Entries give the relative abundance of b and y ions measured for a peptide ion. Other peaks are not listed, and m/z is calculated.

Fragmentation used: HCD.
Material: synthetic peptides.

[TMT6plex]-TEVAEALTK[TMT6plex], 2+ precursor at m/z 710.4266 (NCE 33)
[331.218,45] b1+
[376.276,88] y1+
[460.260,100] b2+
[477.323,84] y2+
[559.329,59] b3+
[590.407,50] y3+
[630.366,62] b4+
[661.445,70] y4+
[759.409,68] b5+
[790.487,44] y5+
[830.446,65] b6+
[861.524,70] y6+
[943.530,67] b7+
[960.593,31] y7+
[1044.578,25] b8+
[1089.635,36] y8+

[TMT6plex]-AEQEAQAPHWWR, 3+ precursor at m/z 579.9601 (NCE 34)
[175.119,27] y1+
[301.207,22] b1+
[342.672,22] y4++
[361.198,19] y2+
[391.198,8] y5++
[430.250,50] b2+
[547.278,40] y3+
[558.308,67] b3+
[596.301,1] b9++
[684.336,21] y4+
[687.351,100] b4+
[758.388,47] b5+
[781.389,63] y5+
[782.381,39] b11++
[852.426,19] y6+
[886.447,22] b6+
[957.484,8] b7+
[980.485,9] y7+
[1051.522,4] y8+
[1180.565,2] y9+

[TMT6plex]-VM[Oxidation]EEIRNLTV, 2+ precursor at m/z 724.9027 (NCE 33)
[118.086,3] y1+
[219.134,27] y2+
[329.239,66] b1+
[332.218,2] y3+
[476.274,8] b2+
[502.276,30] b6++
[559.297,16] b7++
[602.362,18] y5+
[605.317,13] b3+
[615.839,22] b8++
[666.363,43] b9++
[715.446,100] y6+
[734.359,54] b4+
[844.489,16] y7+
[847.443,13] b5+
[973.531,11] y8+
[1120.567,15] y9+
[1230.671,20] b8+

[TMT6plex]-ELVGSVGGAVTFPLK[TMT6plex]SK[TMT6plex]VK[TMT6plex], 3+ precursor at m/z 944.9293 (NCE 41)
[359.213,100] b1+
[376.276,42] y1+
[460.321,2] y4++
[472.297,81] b2+
[475.344,14] y2+
[571.365,42] b3+
[628.387,24] b4+
[638.950,4] y5++
[715.419,41] b5+
[744.018,30] y7++
[814.487,15] b6+
[817.552,7] y8++
[832.602,6] y3+
[868.076,7] y9++
[871.509,9] b7+
[917.610,2] y10++
[919.634,17] y4+
[928.530,18] b8+
[999.567,20] b9+
[1010.150,4] y13++
[1098.636,7] b10+
[1131.711,4] y16++
[1181.245,2] y17++
[1199.683,5] b11+
[1276.892,4] y5+
[1487.029,10] y7+

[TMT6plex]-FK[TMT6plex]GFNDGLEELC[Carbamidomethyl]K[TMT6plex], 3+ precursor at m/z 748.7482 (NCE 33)
[268.657,1] y2++
[367.752,5] b2++
[376.276,20] y1+
[377.239,5] b1+
[396.263,4] b3++
[469.797,5] b4++
[526.818,11] b5++
[536.306,40] y2+
[584.332,100] b6++
[612.843,36] b7++
[649.390,27] y3+
[669.385,29] b8++
[733.906,44] b9++
[778.433,24] y4+
[798.427,49] b10++
[854.969,14] b11++
[907.476,21] y5+
[934.503,7] y12++
[934.984,6] b12++
[1020.560,3] y6+
[1052.629,1] b5+
[1077.581,30] y7+
[1167.656,7] b6+
[1192.608,3] y8+
[1224.678,3] b7+
[1306.651,3] y9+
[1337.762,2] b8+
[1466.804,4] b9+
[1510.741,1] y11+
[1595.847,2] b10+
[1708.931,1] b11+

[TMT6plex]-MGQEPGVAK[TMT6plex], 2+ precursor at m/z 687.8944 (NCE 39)
[361.211,25] b1+
[376.276,33] y1+
[418.232,14] b2+
[447.313,35] y2+
[546.291,35] b3+
[546.381,6] y3+
[603.403,8] y4+
[675.333,70] b4+
[700.456,100] y5+
[772.386,5] b5+
[829.408,8] b6+
[829.498,5] y6+
[928.476,15] b7+
[957.557,2] y7+
[999.513,9] b8+
[1014.578,16] y8+

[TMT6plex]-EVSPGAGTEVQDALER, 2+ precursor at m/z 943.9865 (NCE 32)
[175.119,43] y1+
[304.162,5] y2+
[359.213,92] b1+
[417.246,4] y3+
[458.281,72] b2+
[488.283,100] y4+
[545.313,94] b3+
[603.310,6] y5+
[642.366,1] b4+
[671.833,8] y13++
[699.387,8] b5+
[715.350,3] y14++
[731.368,5] y6+
[770.425,14] b6+
[827.446,6] b7+
[830.437,14] y7+
[928.494,5] b8+
[959.479,3] y8+
[1057.536,13] b9+
[1060.527,3] y9+
[1117.548,10] y10+
[1156.605,7] b10+
[1188.585,4] y11+
[1245.607,8] y12+
[1284.663,3] b11+
[1342.660,41] y13+
[1399.690,15] b12+
[1429.692,21] y14+
[1470.727,2] b13+
[1528.760,12] y15+
[1583.811,1] b14+
[1712.854,5] b15+

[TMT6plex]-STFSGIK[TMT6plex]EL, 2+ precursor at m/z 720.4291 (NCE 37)
[317.202,69] b1+
[418.250,67] b2+
[565.318,52] b3+
[590.361,77] b7++
[618.402,97] y3+
[652.350,71] b4+
[654.882,98] b8++
[709.372,87] b5+
[731.486,19] y4+
[788.508,64] y5+
[822.456,100] b6+
[875.540,86] y6+
[1022.608,96] y7+
[1123.656,82] y8+

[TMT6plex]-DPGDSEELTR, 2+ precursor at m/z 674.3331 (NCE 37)
[175.119,29] y1+
[276.167,4] y2+
[345.197,100] b1+
[389.251,15] y3+
[442.250,1] b2+
[499.271,2] b3+
[502.238,3] y9++
[518.293,13] y4+
[614.298,30] b4+
[647.336,2] y5+
[701.330,6] b5+
[734.368,34] y6+
[830.373,11] b6+
[849.395,2] y7+
[906.416,3] y8+
[959.416,19] b7+
[1003.469,77] y9+
[1072.500,5] b8+
[1173.547,2] b9+

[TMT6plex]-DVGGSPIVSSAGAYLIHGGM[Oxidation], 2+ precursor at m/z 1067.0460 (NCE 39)
[166.053,7] y1+
[223.075,4] y2+
[280.096,10] y3+
[345.197,75] b1+
[417.155,41] y4+
[444.266,21] b2+
[501.287,21] b3+
[558.308,27] b4+
[645.341,83] b5+
[742.393,16] b6+
[855.477,100] b7+
[954.546,56] b8+
[1041.578,14] b9+
[1128.610,7] b10+
[1199.647,7] b11+
[1256.668,12] b12+
[1327.706,19] b13+
[1490.769,13] b14+

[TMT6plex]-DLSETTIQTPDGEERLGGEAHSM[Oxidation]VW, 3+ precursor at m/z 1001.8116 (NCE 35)
[205.097,17] y1+
[304.166,19] y2+
[345.197,54] b1+
[451.201,4] y3+
[458.281,26] b2+
[538.233,3] y4+
[545.313,26] b3+
[674.356,54] b4+
[675.292,5] y5+
[694.325,2] y12++
[746.329,6] y6+
[775.404,44] b5+
[787.357,5] y14++
[876.451,100] b6+
[893.397,2] y16++
[951.468,8] b15++
[989.535,37] b7+
[1008.010,2] b16++
[1065.032,4] b18++
[1117.594,27] b8+
[1129.553,50] b19++
[1165.072,46] b20++
[1218.641,13] b9+
[1233.601,9] b21++
[1430.721,12] b11+
[1785.786,4] y16+

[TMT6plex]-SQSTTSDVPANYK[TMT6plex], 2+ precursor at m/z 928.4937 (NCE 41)
[317.202,39] b1+
[376.276,42] y1+
[445.261,33] b2+
[532.293,24] b3+
[539.339,29] y2+
[633.341,19] b4+
[653.382,19] y3+
[724.419,7] y4+
[734.388,13] b5+
[821.472,57] y5+
[920.540,10] y6+
[936.447,100] b7+
[1035.516,14] b8+
[1122.599,2] y8+
[1132.568,1] b9+
[1203.605,1] b10+
[1223.647,1] y9+
[1317.648,1] b11+

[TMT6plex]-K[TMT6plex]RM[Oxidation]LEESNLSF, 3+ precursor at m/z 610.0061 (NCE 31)
[166.086,26] y1+
[253.118,23] y2+
[566.849,2] b5++
[631.371,3] b6++
[674.887,8] b7++
[731.908,100] b8++
[788.450,23] b9++
[831.966,10] b10++

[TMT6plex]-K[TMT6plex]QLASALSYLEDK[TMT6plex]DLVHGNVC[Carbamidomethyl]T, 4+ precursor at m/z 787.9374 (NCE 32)
[280.096,34] y2+
[294.218,6] b1++
[358.247,6] b2++
[379.165,7] y3+
[414.789,15] b3++
[450.308,19] b4++
[493.824,12] b5++
[529.342,16] b6++
[550.229,6] y5+
[585.884,27] b7++
[629.400,22] b8++
[687.288,39] y6+
[710.932,24] b9++
[712.427,12] b13+++
[750.770,75] b14+++
[767.474,15] b10++
[786.356,6] y7+
[821.487,100] b16+++
[831.995,13] b11++
[867.174,18] b17+++
[886.181,7] b18+++
[889.509,22] b12++
[924.195,24] b19+++
[957.218,13] b20+++
[1182.193,6] b15++
[1231.727,10] b16++